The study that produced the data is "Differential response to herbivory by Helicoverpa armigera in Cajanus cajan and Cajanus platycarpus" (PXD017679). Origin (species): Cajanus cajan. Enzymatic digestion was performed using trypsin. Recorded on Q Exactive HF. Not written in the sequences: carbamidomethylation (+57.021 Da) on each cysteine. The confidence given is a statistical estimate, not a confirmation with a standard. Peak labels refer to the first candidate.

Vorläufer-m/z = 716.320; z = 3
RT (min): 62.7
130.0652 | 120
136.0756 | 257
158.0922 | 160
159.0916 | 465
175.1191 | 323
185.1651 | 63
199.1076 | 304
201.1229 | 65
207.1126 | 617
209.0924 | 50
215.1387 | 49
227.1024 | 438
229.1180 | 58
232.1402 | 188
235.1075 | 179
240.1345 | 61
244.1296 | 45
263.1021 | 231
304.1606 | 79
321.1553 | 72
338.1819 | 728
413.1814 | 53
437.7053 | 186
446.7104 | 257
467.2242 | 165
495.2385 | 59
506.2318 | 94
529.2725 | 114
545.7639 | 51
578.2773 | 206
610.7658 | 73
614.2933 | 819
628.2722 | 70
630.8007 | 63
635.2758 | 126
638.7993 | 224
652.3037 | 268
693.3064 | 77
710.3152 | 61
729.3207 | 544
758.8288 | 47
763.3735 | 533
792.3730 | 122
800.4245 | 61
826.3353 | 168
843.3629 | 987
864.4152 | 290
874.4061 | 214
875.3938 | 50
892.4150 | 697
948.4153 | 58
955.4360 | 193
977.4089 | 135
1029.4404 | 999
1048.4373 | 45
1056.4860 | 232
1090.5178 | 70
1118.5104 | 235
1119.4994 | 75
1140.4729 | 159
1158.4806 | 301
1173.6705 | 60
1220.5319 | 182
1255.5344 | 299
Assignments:
imm Y	136.0756
y1-NH3+	158.0922
imm W	159.0916
y1+	175.1191
internal-EP-CO	199.1076
a2+	207.1126
internal-EP-H2O	209.0924
internal-EP	227.1024
b2+	235.1075
internal-FD	263.1021
y2-NH3+	321.1553
y2+	338.1819
y6-H2O++	413.1814
b7-H2O++	437.7053
b7++	446.7104
y3+	467.2242
b8++	495.2385
b4+	506.2318
internal-DREK	529.2725
y4+	614.2933
y9++	628.2722
b5+	635.2758
precursor-H2O+++	710.3152
y5+	729.3207
b6+	763.3735
y6-NH3+	826.3353
y6+	843.3629
a7+	864.4152
b7-H2O+	874.4061
b7-NH3+	875.3938
b7+	892.4150
y14-NH3++	948.4153
y7+	1029.4404
a9+	1090.5178
b9+	1118.5104
y8-H2O+	1140.4729
y8+	1158.4806
y9+	1255.5344
What it could be: {"SFDREKEPEWNDFEYR": "99%"}
Formula: C96H131N25O32
Calculated mass: 2145.9392 Da
Bond coverage: 13 of 15
Observed mass: 2145.938 Da